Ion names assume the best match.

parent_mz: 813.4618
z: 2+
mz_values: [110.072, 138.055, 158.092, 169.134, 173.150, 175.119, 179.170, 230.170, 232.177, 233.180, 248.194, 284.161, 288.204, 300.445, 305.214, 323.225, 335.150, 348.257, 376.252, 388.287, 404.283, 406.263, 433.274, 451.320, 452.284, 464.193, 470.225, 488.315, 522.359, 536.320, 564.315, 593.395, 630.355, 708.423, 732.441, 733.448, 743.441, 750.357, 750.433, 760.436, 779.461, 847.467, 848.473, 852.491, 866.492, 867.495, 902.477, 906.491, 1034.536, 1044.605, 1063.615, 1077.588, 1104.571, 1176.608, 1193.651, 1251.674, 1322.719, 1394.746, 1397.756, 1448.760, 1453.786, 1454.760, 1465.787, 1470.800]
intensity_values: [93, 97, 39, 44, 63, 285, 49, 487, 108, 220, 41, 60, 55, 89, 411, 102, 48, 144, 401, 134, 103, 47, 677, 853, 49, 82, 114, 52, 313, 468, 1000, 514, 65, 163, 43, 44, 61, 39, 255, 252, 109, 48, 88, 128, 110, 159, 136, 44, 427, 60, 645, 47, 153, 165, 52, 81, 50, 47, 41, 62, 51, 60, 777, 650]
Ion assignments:
564.315: b3
451.320: y1
433.274: b2
593.395: y3
536.320: a3
305.214: cleaved tag
376.252: b1
522.359: y2
760.436: b5
708.423: y4
1104.571: b9
348.257: a1
470.225: int. PVSAD
866.492: y6
779.461: y5
848.473: y6-H2O
284.161: int. PVS
1044.605: y8-H2O
1193.651: y9
847.467: b6
732.441: a5
Peptide call: [TMTpro]-AGMPVSADAAK[TMTpro], confident
Mods: a TMTpro tag on the N-terminus and a TMTpro tag on K11
Monoisotopic mass: 1624.9104 Da
Precursor error: -0.8 ppm
Explained intensity: 49%
Cleavages seen: 9 of 10
From protein: Transforming acidic coiled-coil-containing protein 2 (TACC2, O95359)
Residues: 448-458
Stretches of unproven order: P4-V5

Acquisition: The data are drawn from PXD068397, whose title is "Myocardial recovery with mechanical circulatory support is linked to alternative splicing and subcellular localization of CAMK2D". The material is from Homo sapiens. Enzymatic digestion was performed using trypsin. Spectrometer: Q Exactive HF-X. The peak lists were processed by MaxQuant, which moves fragments of known charge to their 1+ m/z.